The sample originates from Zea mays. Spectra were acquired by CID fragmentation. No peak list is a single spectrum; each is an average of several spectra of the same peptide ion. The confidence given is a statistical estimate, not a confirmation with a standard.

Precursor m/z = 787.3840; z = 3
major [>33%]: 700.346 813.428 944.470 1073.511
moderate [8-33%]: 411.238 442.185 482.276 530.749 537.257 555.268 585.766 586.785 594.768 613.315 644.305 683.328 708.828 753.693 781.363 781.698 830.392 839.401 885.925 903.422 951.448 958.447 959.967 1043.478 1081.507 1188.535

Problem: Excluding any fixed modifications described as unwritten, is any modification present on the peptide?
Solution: No, nothing to report.

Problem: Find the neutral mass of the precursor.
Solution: 2359.130 Da, where the mass equals 3 times (m/z − 1.00728).

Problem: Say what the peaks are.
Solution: 411.238 is y3 +VHR; 482.276 is y4 +A; 613.315 is y5 +M; 700.346 is y6 +S; 813.428 is y7 +I; 944.470 is y8 +M; 1073.511 is y9 +E; 537.257 is y9++; 586.785 is y10++ +V; 839.401 is y14++; 903.422 is y15++ +Q; 959.967 is y16++ +L; 1081.507 is y19++ +GGE; 753.693 is y20+++ +P; 442.185 is b5; 555.268 is b6 +L; 683.328 is b7 +Q; 830.392 is b8 +F; 958.447 is b9 +Q; 1188.535 is b11 +TE; 951.448 is y16-NH3++; 781.363 is precursor-H2O+++; 781.698 is precursor-NH3+++

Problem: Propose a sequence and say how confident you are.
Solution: TPGGELQFQTEVEMISMAVHR
ID confidence: secure